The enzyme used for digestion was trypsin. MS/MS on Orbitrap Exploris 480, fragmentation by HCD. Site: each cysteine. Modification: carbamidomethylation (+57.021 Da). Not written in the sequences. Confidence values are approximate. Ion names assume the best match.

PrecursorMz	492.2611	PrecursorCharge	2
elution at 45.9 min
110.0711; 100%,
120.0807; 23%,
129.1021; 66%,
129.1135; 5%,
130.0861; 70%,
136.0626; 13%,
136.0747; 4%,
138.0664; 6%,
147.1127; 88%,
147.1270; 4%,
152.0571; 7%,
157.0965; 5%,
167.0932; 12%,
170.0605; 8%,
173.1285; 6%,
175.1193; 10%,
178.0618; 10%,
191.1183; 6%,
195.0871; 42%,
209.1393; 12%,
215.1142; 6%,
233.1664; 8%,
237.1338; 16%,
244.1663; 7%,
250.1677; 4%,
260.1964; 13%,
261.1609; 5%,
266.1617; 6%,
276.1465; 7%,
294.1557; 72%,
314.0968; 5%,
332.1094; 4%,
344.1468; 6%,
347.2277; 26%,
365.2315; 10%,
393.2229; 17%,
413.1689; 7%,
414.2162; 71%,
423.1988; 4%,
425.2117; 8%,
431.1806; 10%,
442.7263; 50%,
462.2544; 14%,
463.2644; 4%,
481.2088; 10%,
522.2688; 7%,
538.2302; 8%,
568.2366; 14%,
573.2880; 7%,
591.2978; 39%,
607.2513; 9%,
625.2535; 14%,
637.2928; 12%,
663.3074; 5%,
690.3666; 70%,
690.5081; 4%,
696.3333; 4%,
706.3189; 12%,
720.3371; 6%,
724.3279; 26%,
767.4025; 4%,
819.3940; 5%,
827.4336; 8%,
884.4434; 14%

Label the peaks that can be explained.
147.1127 → y1
260.1964 → y2
347.2277 → y3
462.2544 → y4
591.2978 → y5
690.3666 → y6
414.2162 → y7^2
884.4434 → y8
442.7263 → y8^2
157.0965 → b2
294.1557 → b3
393.2229 → b4
522.2688 → b5
637.2928 → b6
724.3279 → b7
130.0861 → y1-NH3
573.2880 → y5-H2O
276.1465 → b3-H2O
706.3189 → b7-H2O
819.3940 → b8-H2O
129.1021 → a2
266.1617 → a3
365.2315 → a4
696.3333 → a7
167.0932 → int. GH-CO
195.0871 → int. GH
209.1393 → int. HV-CO
237.1338 → int. HV
314.0968 → int. EDS-H2O
332.1094 → int. EDS
344.1468 → int. VED
423.1988 → int. GHVE
110.0711 → immonium H

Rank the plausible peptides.
* VGHVEDSIK (0.99)

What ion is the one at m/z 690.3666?
m/z 690.3666 = y6; the last 6 residues (VEDSIK), charge 1+.

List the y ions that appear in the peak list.
y1, y2, y3, y4, y5, y6, y7 and y8.

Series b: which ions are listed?
b2, b3, b4, b5, b6 and b7.

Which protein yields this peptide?
Sulfate adenylyltransferase subunit 2 (cysD, Q1LJJ0), residues 111 to 119.